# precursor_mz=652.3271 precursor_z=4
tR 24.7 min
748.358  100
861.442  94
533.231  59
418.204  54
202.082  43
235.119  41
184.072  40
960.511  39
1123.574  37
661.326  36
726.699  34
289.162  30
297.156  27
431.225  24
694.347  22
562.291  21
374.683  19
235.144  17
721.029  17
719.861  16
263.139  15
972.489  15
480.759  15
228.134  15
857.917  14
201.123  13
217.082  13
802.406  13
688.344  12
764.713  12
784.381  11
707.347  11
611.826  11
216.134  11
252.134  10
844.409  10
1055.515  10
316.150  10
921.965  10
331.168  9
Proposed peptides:
- [Carbamidomethyl]-GSINPHTKFESEVYVLSKDEGGR (prob. 0.75)
Peak assignments:
ion	m/z
y7	748.358
y8	861.442
y5	533.231
y4	418.204
b2	202.082
int PH	235.119
b2-H2O	184.072
y9	960.511
y10	1123.574
y6	661.326
y19+++	726.699
y3	289.162
b3-H2O	297.156
y8++	431.225
y18+++	694.347
y10++	562.291
y7++	374.683
int VY-CO	235.144
y13++	719.861
int VY	263.139
y17++	972.489
y9++	480.759
int IN	228.134
y15++	857.917
int SI	201.123
int ES	217.082
y21+++	802.406
y20+++	764.713
y14++	784.381
y11++	611.826
int SK	216.134
y8-NH3	844.409
int SEV	316.150
y16++	921.965
y6++	331.168

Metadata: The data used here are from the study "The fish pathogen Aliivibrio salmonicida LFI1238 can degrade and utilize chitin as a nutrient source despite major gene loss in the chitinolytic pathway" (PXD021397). Taxon: Aliivibrio salmonicida LFI1238. Sample details: strain: LFI1238; medium: minimal medium with 1% beta-chitin as sole carbon source; time: mid-exponential phase. The protease here was trypsin. The mass spectrometer used was Q Exactive, with HCD as the fragmentation method.